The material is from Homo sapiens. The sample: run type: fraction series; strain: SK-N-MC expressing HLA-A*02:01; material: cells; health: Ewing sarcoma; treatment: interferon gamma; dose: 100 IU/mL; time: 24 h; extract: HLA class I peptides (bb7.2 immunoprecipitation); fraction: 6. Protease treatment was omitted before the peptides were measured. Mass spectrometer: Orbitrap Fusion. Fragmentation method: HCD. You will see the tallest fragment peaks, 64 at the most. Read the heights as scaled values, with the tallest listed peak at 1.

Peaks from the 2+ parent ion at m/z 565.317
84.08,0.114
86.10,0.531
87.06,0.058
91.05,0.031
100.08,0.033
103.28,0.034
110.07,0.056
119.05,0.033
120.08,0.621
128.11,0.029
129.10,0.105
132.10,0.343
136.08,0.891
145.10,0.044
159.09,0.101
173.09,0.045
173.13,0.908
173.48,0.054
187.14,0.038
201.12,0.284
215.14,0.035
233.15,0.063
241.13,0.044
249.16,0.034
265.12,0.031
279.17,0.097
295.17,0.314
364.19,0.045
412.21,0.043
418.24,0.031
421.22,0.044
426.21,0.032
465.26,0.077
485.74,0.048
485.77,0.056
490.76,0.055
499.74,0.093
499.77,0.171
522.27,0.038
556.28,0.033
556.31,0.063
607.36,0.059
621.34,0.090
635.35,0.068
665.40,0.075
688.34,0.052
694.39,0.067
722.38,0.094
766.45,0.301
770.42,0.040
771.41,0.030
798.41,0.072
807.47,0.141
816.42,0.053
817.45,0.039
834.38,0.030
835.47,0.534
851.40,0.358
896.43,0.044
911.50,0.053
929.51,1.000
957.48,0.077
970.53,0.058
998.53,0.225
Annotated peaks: 132.10 y1, 295.17 y2, 665.40 y5, 766.45 y6, 929.51 y7, 465.26 y7++, 201.12 b2, 364.19 b3, 621.34 b5, 722.38 b6, 835.47 b7, 418.24 b7++, 998.53 b8, 499.77 b8++, 911.50 y7-H2O, 817.45 b7-H2O, 490.76 b8-H2O++, 173.13 a2, 694.39 a6, 807.47 a7, 970.53 a8, 556.31 parent-H2O++, 187.14 internal TL-CO, 215.14 internal TL, 265.12 internal YT, 421.22 internal YTR, 522.27 internal YTRT, 86.10 imm(L/I), 136.08 imm(Y)
Top hit: SLYTRTLYL (near certain, 99%)
PTMs: none | Molecular formula: C53H84N12O15 | Monoisotopic mass: 1128.6179 Da | Intensity explained: 70% | Bonds covered: 7 of 8 | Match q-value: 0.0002 | Species: Homo sapiens | Stretches of unproven order: S1-L2
Probably co-isolated: ATWKSNYFL [z=2] - 173.09 b2, 279.17 y2, 556.28 y4, 688.34 b6, 771.41 y6, 851.40 b7, 957.48 y7